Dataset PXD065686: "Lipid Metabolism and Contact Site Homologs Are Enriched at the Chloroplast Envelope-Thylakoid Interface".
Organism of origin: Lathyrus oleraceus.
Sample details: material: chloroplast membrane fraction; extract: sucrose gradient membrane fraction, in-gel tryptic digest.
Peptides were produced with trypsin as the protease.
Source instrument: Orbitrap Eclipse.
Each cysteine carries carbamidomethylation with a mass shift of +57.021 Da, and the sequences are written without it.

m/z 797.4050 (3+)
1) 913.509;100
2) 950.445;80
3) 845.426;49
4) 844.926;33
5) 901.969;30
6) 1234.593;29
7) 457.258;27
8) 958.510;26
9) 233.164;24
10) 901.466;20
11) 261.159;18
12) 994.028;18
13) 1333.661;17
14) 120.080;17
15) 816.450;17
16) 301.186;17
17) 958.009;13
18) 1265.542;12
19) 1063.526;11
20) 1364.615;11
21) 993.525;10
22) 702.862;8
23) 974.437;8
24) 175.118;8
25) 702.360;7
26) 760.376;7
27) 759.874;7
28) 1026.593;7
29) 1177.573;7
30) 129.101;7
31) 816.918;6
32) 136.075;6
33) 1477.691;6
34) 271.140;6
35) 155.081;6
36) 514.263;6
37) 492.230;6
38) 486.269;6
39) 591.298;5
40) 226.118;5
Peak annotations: 175.12 (y1), 816.45 (y8), 913.51 (y9), 457.26 (y9++), 1026.59 (y10), 1265.54 (b12), 1364.62 (b13), 1477.69 (b14), 226.12 (b2-H2O), 974.44 (b9-H2O), 120.08 (immonium F)
Ranking:
* DKFPGANDFGSEVIPGATELGLR (weak, 60%)
Observed mass: 2389.193 Da